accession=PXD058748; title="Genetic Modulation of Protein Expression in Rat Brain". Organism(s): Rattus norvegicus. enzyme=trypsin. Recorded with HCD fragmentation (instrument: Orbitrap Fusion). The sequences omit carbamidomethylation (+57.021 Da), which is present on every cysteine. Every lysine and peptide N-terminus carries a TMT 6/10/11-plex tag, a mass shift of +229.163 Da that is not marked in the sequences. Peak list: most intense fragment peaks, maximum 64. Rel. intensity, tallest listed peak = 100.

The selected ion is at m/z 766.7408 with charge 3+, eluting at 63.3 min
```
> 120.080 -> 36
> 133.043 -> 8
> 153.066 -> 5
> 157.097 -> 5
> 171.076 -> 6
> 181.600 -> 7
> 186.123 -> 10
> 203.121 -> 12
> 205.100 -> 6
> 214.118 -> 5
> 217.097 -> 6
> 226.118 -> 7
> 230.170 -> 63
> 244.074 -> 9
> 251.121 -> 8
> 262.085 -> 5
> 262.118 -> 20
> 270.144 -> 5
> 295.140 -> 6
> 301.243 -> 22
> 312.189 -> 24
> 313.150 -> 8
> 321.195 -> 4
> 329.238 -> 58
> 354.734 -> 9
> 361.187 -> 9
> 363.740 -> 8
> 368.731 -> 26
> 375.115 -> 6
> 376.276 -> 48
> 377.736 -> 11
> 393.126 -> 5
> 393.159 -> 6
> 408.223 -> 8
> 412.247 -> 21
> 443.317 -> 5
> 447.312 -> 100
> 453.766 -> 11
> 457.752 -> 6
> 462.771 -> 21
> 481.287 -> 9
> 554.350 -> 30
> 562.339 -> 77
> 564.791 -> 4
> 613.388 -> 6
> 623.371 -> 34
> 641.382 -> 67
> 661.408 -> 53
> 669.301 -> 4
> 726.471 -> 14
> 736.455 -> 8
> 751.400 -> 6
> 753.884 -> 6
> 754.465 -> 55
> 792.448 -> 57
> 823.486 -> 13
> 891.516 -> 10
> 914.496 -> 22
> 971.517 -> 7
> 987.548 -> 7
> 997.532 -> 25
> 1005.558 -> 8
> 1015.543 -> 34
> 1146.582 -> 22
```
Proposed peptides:
1. VPQSICTMFNVMVDAK | firm
Modified residues: only the fixed ones
Molecular formula: C95[13C]8H170N22[15N]2O28S3
Calculated monoisotopic mass: 2297.1988 Da
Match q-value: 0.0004
Species: Rattus norvegicus
Precursor neutral mass: 2297.201 Da
Interpreted peaks:
| m/z | ion |
|---|---|
| 447.312 | y2 |
| 562.339 | y3 |
| 641.382 | b4 |
| 230.170 | intact tag |
| 329.238 | b1 |
| 792.448 | y5 |
| 754.465 | b5 |
| 661.408 | y4 |
| 376.276 | y1 |
| 120.080 | imm(F) |
| 1015.543 | b7 |
| 623.371 | b4-18 |
| 554.350 | b3 |
| 997.532 | b7-18 |
| 914.496 | b6 |
| 301.243 | a1 |
| 1146.582 | b8 |
| 262.118 | int(FN) |
| 726.471 | a5 |
| 891.516 | y6 |
| 186.123 | int(NV-28) |
| 361.187 | int(FNV) |
| 244.074 | int(CT-18) |
| 313.150 | int(PQS) |
| 1005.558 | y7 |
| 133.043 | imm(C(cam)) |
| 736.455 | b5-18 |
| 226.118 | int(PQ) |
| 987.548 | y7-18 |
| 613.388 | a4 |
| 295.140 | int(PQS-18) |
| 375.115 | int(CTM-18) |
| 393.159 | int(MFN) |
| 262.085 | int(CT) |
| 214.118 | int(NV) |
| 393.126 | int(CTM) |